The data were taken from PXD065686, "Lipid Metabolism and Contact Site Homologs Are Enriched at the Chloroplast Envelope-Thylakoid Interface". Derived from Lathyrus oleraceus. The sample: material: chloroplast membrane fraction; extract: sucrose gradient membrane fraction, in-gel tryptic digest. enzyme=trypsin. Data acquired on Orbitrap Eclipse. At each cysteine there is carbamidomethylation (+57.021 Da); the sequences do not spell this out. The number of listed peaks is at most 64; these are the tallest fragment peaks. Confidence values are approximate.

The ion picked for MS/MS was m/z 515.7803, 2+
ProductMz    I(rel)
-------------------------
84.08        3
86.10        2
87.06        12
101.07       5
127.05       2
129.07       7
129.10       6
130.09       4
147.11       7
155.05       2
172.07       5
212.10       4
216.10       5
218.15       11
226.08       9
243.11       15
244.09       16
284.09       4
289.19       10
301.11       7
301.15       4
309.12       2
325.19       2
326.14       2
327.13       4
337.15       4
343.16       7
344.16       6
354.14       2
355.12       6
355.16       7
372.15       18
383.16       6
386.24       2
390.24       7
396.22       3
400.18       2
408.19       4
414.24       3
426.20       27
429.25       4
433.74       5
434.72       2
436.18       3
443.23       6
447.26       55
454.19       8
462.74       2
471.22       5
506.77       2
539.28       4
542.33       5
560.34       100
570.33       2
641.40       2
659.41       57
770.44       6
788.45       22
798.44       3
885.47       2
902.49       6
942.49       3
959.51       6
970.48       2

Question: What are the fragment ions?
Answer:
84.08 immonium K-NH3
86.10 immonium L/I
87.06 immonium N
101.07 a(2)+
129.07 b(2)+
129.10 y(1)-H2O+
130.09 y(1)-NH3+
147.11 y(1)+
172.07 int(GN)
216.10 int(NE-CO)
218.15 y(2)+
226.08 b(3)-NH3+
243.11 b(3)+
244.09 int(NE)
289.19 y(3)+
301.11 int(GNE)
301.15 int(GTAA)
343.16 int(NEV)
344.16 a(4)+
354.14 b(4)-H2O+
355.12 b(4)-NH3+
372.15 b(4)+
390.24 y(4)+
400.18 int(GNEV)
429.25 y(5)-H2O+
443.23 a(5)+
447.26 y(5)+
454.19 b(5)-NH3+
471.22 b(5)+
506.77 precursor-H2O++
542.33 y(6)-H2O+
560.34 y(6)+
641.40 y(7)-H2O+
659.41 y(7)+
770.44 y(8)-H2O+
788.45 y(8)+
885.47 y(9)-NH3+
902.49 y(9)+
942.49 y(10)-NH3+
959.51 y(10)+

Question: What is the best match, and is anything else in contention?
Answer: AGNEVLGTAAK (high, 99%)

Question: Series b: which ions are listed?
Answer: b2, b3, b4 and b5.

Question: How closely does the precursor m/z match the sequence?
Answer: That is an error of +0.6 ppm, since the calculated m/z is 515.7800.

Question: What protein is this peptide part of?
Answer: RuBisCO large subunit-binding protein subunit beta, chloroplastic (KIW84_060500, A0A9D4W1M3, Pisum sativum), residues 358 to 368; it is shared, with other genes numbering 1.